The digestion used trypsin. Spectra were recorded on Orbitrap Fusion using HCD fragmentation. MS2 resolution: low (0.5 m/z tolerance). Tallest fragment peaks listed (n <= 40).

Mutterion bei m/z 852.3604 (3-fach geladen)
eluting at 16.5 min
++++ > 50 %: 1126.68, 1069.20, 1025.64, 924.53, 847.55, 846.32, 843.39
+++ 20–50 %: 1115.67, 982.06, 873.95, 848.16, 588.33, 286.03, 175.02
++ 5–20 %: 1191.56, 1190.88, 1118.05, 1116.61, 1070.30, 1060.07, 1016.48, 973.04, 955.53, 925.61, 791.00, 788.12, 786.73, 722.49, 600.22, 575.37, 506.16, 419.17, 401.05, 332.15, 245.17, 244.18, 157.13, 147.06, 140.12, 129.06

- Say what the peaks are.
  y1 +K (147.06); y2 +P (244.18); y5 +PQM (600.22); y8 +AKR (955.53); y12^2+ (722.49); y13^2+ +E (786.73); y15^2+ +SS (873.95); y16^2+ +T (924.53); y17^2+ +D (982.06); y18^2+ +S (1025.64); y19^2+ +S (1069.20); y20^2+ +D (1126.68); y21^2+ +E (1190.88); b2 +SS (175.02); b4 +ED (419.17); b5 +S (506.16); y1-H2O (129.06); y17-H2O^2+ (973.04); y18-H2O^2+ (1016.48); y19-H2O^2+ (1060.07); b2-H2O (157.13); b3-H2O (286.03); b4-H2O (401.05); precursor-H2O^3+ (846.32)

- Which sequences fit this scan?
  SSEDSSDTSSEDEEDAKRPQMPK
Confidence in the match: 0.99
Could also be: none found

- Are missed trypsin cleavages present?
  missed=1; after K17.

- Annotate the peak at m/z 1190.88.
  The ion y21^2+ accounts for m/z 1190.88: the last 21 residues (EDSSDTSSEDEEDAKRPQMPK), charge 2+.